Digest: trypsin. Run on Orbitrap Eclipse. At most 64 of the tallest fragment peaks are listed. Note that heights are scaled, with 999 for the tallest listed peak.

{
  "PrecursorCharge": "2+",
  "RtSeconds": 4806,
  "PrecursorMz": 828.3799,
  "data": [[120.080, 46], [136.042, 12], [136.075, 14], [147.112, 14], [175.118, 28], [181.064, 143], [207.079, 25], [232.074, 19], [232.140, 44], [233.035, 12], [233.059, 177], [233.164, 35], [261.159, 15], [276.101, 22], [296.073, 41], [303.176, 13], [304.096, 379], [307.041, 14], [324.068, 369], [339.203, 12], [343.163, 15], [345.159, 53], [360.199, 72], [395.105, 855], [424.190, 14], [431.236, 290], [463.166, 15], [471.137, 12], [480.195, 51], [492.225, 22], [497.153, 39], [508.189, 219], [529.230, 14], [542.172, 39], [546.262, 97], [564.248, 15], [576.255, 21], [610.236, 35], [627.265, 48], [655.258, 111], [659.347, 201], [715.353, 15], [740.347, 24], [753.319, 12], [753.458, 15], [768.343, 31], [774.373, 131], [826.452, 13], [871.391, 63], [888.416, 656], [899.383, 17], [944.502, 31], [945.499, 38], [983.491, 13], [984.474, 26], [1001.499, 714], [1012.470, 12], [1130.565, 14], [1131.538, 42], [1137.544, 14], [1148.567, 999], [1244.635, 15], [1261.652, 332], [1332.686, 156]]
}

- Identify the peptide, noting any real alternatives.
  M(+31.99)C(+57.02)ALFINDLDAGAGR [very likely]

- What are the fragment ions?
  y11 at 1148.567, b3 at 395.105, y10 at 1001.499, y9 at 888.416, b2 at 324.068, y12 at 1261.652, y5 at 431.236, b4 at 508.189, y7 at 659.347, y13 at 1332.686, y8 at 774.373, b5 at 655.258, y6 at 546.262, y4 at 360.199, y9-NH3 at 871.391, internal C(+57.02)AL at 345.159, a4 at 480.195, a5 at 627.265, F immonium at 120.080, y2 at 232.140, y11-NH3 at 1131.538, a2 at 296.073, internal LF-CO at 233.164, b6 at 768.343, y1 at 175.118, y10-NH3 at 984.474, a6 at 740.347, internal C(+57.02)ALF at 492.225, internal C(+57.02)A at 232.074, internal IND at 343.163, internal LF at 261.159, y12-NH3 at 1244.635, y11-H2O at 1130.565, y6-NH3 at 529.230, y3 at 303.176, y10-H2O at 983.491, a1 at 136.042

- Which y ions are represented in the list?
  y1, y2, y3, y4, y5, y6, y7, y8, y9, y10, y11, y12 and y13.